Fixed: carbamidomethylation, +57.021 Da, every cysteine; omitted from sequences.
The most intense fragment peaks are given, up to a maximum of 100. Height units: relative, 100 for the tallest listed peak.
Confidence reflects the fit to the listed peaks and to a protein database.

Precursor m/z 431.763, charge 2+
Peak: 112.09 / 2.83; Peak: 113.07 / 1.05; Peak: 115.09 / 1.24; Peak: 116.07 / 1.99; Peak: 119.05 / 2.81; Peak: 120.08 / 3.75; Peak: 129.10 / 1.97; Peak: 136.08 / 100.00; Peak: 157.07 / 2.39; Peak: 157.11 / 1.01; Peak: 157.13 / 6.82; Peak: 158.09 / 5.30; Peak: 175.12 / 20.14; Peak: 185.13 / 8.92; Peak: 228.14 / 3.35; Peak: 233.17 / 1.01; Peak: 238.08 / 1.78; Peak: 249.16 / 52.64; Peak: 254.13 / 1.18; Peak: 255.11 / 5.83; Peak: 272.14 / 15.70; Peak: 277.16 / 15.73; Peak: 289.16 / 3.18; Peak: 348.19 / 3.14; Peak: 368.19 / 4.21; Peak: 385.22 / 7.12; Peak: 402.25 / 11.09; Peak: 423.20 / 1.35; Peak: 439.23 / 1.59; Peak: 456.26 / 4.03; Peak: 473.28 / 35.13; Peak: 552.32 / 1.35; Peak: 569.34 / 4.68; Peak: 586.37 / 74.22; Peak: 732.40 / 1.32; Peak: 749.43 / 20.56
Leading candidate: LYLALNR (confidence 99%)
Monoisotopic mass: 861.5072 Da
Backbone bonds with an ion: 6 of 6
Order not shown by the fragments: none
Marked peaks:
  112.09 immonium R-NH3
  136.08 immonium Y
  157.11 y(1)-H2O
  157.13 internal LA-CO
  158.09 y(1)-NH3
  175.12 y(1)
  185.13 internal LA
  228.14 internal LN
  249.16 a(2)
  272.14 y(2)-NH3
  277.16 b(2)
  289.16 y(2)
  348.19 internal YLA
  385.22 y(3)-NH3
  402.25 y(3)
  456.26 y(4)-NH3
  473.28 y(4)
  569.34 y(5)-NH3
  586.37 y(5)
  732.40 y(6)-NH3
  749.43 y(6)

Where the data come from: The sample: material: cell pellet. The proteins underwent trypsin digestion. Data acquired on Q Exactive.